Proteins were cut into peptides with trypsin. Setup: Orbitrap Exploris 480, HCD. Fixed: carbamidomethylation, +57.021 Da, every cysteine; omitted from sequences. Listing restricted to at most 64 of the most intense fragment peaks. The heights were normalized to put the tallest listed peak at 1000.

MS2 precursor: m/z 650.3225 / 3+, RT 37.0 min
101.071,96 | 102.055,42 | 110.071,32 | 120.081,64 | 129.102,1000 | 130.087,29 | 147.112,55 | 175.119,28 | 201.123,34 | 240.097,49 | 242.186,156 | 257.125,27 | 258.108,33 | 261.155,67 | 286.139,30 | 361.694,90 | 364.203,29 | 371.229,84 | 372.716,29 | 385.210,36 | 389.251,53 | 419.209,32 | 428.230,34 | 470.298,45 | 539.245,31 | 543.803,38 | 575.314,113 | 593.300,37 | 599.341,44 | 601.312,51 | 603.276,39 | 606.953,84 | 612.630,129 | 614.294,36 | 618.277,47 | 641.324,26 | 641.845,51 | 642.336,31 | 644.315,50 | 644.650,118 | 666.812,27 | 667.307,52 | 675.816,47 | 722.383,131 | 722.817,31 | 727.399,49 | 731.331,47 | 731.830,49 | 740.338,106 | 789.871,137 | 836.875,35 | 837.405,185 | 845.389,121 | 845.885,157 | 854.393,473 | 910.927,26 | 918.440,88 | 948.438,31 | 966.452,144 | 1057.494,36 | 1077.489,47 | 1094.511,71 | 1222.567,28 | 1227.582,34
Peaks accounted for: 147.112 y1+ | 261.155 y2+ | 389.251 y3+ | 575.314 y5+ | 722.383 y6+ | 361.694 y6++ | 837.405 y7+ | 419.209 y7++ | 966.452 y8+ | 1094.511 y9+ | 1222.567 y10+ | 675.816 y11++ | 740.338 y12++ | 789.871 y13++ | 854.393 y14++ | 918.440 y15++ | 612.630 y15+++ | 242.186 b2+ | 371.229 b3+ | 470.298 b4+ | 599.341 b5+ | 727.399 b6+ | 364.203 b6++ | 428.230 b7++ | 1227.582 b10+ | 614.294 b10++ | 129.102 y1-H2O+ | 130.087 y1-NH3+ | 948.438 y8-H2O+ | 1077.489 y9-NH3+ | 539.245 y9-NH3++ | 603.276 y10-NH3++ | 666.812 y11-H2O++ | 667.307 y11-NH3++ | 731.331 y12-H2O++ | 731.830 y12-NH3++ | 845.389 y14-H2O++ | 845.885 y14-NH3++ | 644.315 p-H2O+++ | 644.650 p-NH3+++ | 240.097 internal EQ-H2O | 257.125 internal QQ | 258.108 internal EQ | 101.071 immonium Q | 102.055 immonium E | 120.081 immonium F
Ranked matches:
1) LKEVEQQQEDFGEKNK, probability 0.99
PTMs: none
Molecular formula: C83H133N23O31
Cleavages seen: 14 of 15
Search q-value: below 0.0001
Precursor neutral mass: 1947.946 Da